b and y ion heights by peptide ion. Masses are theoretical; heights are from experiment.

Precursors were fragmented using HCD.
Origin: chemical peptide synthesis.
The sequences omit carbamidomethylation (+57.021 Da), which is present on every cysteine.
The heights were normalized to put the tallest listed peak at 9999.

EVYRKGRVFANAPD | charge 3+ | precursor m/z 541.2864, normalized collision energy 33
mz 229.12; ab 100; assignment b2
mz 231.10; ab 9999; assignment y2
mz 302.13; ab 500; assignment y3
mz 603.84; ab 400; assignment b10²⁺
mz 660.86; ab 6201; assignment b11²⁺
mz 696.38; ab 8197; assignment b12²⁺
mz 697.37; ab 1700; assignment y12²⁺

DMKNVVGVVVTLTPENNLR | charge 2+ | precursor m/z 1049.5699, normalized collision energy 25
mz 175.12; ab 700; assignment y1
mz 489.21; ab 1000; assignment b4
mz 588.28; ab 3100; assignment b5
mz 687.35; ab 3300; assignment b6
mz 742.38; ab 5297; assignment y6
mz 744.37; ab 700; assignment b7
mz 843.44; ab 7299; assignment b8
mz 926.54; ab 1500; assignment y17²⁺
mz 942.51; ab 2300; assignment b9
mz 956.52; ab 2300; assignment y8
mz 992.06; ab 2400; assignment y18²⁺
mz 1041.58; ab 1200; assignment b10
mz 1057.56; ab 4499; assignment y9
mz 1142.62; ab 1400; assignment b11
mz 1156.63; ab 5200; assignment y10
mz 1255.71; ab 9999; assignment b12
mz 1354.77; ab 1500; assignment y12
mz 1356.76; ab 1400; assignment b13
mz 1411.79; ab 9198; assignment y13
mz 1510.86; ab 5497; assignment y14
mz 1609.93; ab 1400; assignment y15
mz 1723.97; ab 1400; assignment y16

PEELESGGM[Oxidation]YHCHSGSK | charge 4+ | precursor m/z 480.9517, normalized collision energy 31
mz 147.11; ab 800; assignment y1
mz 227.10; ab 4899; assignment b2
mz 234.14; ab 700; assignment y2
mz 291.17; ab 800; assignment y3
mz 338.15; ab 500; assignment y6²⁺
mz 356.15; ab 9999; assignment b3
mz 374.82; ab 200; assignment y9³⁺
mz 378.20; ab 2199; assignment y4
mz 393.83; ab 900; assignment y10³⁺
mz 406.68; ab 1300; assignment y7²⁺
mz 412.83; ab 1000; assignment y11³⁺
mz 441.85; ab 1200; assignment y12³⁺
mz 469.23; ab 7997; assignment b4
mz 488.21; ab 2099; assignment y8²⁺
mz 515.26; ab 1200; assignment y5
mz 561.73; ab 1400; assignment y9²⁺
mz 590.24; ab 3798; assignment y10²⁺
mz 598.27; ab 2099; assignment b5
mz 618.75; ab 6899; assignment y11²⁺
mz 662.26; ab 8197; assignment y12²⁺
mz 675.29; ab 2199; assignment y6
mz 812.35; ab 1500; assignment y7
mz 975.41; ab 700; assignment y8

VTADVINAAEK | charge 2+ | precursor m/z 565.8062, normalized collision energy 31
mz 147.11; ab 500; assignment y1
mz 201.12; ab 4099; assignment b2
mz 276.16; ab 500; assignment y2
mz 347.19; ab 1000; assignment y3
mz 387.19; ab 1800; assignment b4
mz 418.23; ab 1200; assignment y4
mz 486.26; ab 200; assignment b5
mz 532.27; ab 3501; assignment y5
mz 645.36; ab 5200; assignment y6
mz 744.43; ab 2900; assignment y7
mz 859.45; ab 5600; assignment y8
mz 930.49; ab 9999; assignment y9
mz 1031.54; ab 3401; assignment y10

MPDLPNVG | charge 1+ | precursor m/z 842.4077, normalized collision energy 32
mz 229.10; ab 1200; assignment b2
mz 289.15; ab 800; assignment y3
mz 344.13; ab 7099; assignment b3
mz 386.20; ab 9999; assignment y4
mz 457.21; ab 3401; assignment b4
mz 499.29; ab 900; assignment y5
mz 554.26; ab 200; assignment b5
mz 668.31; ab 800; assignment b6
mz 711.37; ab 500; assignment y7
mz 767.38; ab 1100; assignment b7